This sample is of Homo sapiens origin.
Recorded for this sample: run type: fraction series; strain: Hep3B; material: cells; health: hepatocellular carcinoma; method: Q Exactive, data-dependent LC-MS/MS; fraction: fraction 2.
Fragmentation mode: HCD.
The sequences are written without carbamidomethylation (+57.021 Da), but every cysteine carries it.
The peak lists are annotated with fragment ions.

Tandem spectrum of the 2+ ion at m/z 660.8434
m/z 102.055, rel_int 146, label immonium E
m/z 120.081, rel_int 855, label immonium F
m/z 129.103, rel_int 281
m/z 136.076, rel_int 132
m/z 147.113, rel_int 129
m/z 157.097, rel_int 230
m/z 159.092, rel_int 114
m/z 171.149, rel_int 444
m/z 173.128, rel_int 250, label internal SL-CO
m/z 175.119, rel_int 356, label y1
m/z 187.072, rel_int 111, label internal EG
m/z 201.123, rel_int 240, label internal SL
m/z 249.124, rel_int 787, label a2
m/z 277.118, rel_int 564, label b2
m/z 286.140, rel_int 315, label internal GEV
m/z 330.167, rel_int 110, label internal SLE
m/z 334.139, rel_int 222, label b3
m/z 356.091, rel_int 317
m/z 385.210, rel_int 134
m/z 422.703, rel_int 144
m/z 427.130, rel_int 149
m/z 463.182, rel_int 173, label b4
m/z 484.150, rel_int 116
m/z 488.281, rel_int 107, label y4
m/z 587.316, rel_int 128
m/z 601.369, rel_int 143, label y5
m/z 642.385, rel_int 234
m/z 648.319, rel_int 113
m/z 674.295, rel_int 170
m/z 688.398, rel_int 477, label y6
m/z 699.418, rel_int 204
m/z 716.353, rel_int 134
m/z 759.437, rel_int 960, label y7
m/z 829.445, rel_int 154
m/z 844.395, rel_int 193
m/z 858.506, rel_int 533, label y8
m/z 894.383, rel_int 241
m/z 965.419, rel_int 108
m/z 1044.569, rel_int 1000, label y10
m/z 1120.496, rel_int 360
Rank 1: FEGEVASLEALR
Reliability: 0.99
Error: +0.1 ppm; Bonds covered: 8 of 11; From protein: Fructosamine-3-kinase (FN3K, Q9H479); Organism: Homo sapiens; Order not fixed by the main ion series: F1-E2, E9-L11